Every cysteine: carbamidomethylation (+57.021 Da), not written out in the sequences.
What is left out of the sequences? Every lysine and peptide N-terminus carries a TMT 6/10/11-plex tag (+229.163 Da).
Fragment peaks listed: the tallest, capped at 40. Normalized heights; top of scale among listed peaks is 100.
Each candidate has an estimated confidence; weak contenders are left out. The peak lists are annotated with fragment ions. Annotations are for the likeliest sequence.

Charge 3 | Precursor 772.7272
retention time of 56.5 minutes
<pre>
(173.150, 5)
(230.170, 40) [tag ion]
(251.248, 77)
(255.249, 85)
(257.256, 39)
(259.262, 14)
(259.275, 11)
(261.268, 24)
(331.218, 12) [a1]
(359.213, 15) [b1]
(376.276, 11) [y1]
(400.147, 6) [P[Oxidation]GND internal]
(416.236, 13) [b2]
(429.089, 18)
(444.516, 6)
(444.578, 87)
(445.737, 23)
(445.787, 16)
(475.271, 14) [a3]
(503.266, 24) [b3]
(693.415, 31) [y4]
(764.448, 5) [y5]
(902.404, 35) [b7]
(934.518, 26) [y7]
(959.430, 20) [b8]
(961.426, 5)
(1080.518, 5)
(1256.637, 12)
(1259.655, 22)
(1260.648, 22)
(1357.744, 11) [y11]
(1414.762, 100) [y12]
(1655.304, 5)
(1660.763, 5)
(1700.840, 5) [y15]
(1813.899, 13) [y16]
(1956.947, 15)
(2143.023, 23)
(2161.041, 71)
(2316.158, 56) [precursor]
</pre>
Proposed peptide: EGSP[Oxidation]GNDGPP[Oxidation]GRP[Oxidation]GAP[Oxidation]GFK [65%]
Observed mass: 2315.160 Da

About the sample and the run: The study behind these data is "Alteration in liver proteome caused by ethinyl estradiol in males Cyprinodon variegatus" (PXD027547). Sample from Cyprinodon variegatus. Recorded for this sample: run type: fraction series; material: liver; sex: male; TMT mix: 5 ethinyl estradiol 100 ng/L pools and 5 solvent control (DMSO) pools; time: 7 days exposure. The peptides result from digestion with trypsin. Acquisition was done on LTQ Orbitrap Elite.